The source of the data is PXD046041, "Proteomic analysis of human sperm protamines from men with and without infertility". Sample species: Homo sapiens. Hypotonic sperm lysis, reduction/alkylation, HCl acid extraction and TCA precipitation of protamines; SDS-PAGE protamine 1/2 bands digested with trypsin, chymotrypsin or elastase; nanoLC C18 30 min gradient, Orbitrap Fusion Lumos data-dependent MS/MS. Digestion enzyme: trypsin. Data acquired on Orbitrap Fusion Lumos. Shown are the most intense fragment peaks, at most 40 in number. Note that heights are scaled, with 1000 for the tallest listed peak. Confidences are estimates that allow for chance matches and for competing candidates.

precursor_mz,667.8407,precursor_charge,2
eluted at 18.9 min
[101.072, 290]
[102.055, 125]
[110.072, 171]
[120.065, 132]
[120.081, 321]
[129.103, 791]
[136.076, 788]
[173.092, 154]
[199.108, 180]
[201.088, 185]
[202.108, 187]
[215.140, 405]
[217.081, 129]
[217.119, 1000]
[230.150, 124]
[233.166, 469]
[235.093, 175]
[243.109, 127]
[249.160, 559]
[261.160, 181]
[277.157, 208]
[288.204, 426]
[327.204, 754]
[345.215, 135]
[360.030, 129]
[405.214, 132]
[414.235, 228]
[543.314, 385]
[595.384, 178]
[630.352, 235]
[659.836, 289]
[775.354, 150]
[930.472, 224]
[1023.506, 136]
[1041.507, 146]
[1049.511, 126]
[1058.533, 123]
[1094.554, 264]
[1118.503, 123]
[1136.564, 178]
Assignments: 120.07 -> y1, 217.12 -> y2, 345.22 -> y3, 543.31 -> y5, 630.35 -> y6, 930.47 -> y8, 1058.53 -> y9, 277.16 -> b2, 405.21 -> b3, 102.06 -> y1-H2O, 199.11 -> y2-H2O, 327.20 -> y3-H2O, 1041.51 -> y9-NH3, 775.35 -> b6-NH3, 249.16 -> a2, 230.15 -> int TK, 243.11 -> int QN, 414.24 -> int SPTK, 101.07 -> immonium Q, 136.08 -> immonium Y
Candidate sequences:
- YLQNWSPTKPT (very high)
Mods: none
Elemental formula: C62H91N15O18
Monoisotopic mass: 1333.6667 Da
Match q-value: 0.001
Organism: Homo sapiens
Neutral mass: 1333.667 Da
Specificity: one end was not made by the enzyme
Order not shown by the fragments: Y1-L2, N4-W5, P7-T8